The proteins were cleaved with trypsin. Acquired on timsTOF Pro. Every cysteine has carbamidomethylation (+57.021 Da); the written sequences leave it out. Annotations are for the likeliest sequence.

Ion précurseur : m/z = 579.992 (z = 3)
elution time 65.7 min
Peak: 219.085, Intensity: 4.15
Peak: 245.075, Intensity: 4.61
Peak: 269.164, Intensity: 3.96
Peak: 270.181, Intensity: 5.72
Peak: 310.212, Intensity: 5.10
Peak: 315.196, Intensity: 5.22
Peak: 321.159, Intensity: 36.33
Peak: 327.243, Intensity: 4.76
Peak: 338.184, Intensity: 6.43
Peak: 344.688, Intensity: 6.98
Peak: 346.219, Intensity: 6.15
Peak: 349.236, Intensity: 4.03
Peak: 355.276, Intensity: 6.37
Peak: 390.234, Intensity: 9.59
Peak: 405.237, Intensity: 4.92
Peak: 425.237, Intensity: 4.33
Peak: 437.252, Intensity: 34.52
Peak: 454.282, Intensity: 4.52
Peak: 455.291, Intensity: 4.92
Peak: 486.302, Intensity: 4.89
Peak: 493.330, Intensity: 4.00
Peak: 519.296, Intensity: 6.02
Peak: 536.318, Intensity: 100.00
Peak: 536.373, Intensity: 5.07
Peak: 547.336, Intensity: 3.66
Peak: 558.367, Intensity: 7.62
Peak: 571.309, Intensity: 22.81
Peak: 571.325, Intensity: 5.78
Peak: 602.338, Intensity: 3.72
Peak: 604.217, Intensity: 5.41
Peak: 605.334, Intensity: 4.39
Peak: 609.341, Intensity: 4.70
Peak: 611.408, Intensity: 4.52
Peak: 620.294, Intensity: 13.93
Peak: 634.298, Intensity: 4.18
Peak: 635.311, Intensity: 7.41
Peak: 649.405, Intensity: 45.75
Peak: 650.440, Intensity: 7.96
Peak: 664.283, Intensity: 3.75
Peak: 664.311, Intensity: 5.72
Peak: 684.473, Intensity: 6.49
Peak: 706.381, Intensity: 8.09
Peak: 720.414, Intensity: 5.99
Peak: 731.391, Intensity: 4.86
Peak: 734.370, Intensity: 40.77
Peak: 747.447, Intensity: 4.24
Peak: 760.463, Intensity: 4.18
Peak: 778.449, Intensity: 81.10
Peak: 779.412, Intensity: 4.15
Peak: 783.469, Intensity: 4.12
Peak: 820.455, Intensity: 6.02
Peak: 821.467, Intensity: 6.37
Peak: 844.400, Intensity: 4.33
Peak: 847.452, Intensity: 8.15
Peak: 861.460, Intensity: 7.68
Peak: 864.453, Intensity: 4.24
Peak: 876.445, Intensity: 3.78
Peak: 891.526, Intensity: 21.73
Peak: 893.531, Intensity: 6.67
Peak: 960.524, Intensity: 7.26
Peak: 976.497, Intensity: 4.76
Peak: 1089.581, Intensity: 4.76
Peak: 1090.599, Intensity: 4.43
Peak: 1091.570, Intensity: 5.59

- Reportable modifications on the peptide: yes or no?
  No, nothing to report.

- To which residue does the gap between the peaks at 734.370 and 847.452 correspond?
  Gap of 113.082 observed, consistent with residue mass 113.084 for leucine or isoleucine (L/I).

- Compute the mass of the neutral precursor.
  1736.954 Da, which is the difference m/z − 1.00728 multiplied by 3.

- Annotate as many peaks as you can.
  338.184 [y(2)]; 437.252 [y(3)]; 536.318 [y(4)]; 649.405 [y(5)]; 778.449 [y(6)]; 891.526 [y(7)]; 706.381 [y(11)++]; 327.243 [b(3)]; 571.309 [b(5)]; 734.370 [b(6)]; 847.452 [b(7)]; 960.524 [b(8)]; 1089.581 [b(9)]; 321.159 [y(2)-NH3]; 519.296 [y(4)-NH3]; 310.212 [b(3)-NH3]; 425.237 [b(4)-NH3]; 245.075 [int(DE)]

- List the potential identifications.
  VKVDEYLLEIVVYR
Confidence: 99%

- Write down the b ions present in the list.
  b3, b5, b6, b7, b8 and b9.

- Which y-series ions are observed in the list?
  y2, y3, y4, y5, y6, y7 and y11.

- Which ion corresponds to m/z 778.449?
  At m/z 778.449 the ion is y(6), which denotes the last 6 residues (EIVVYR), charge 1+.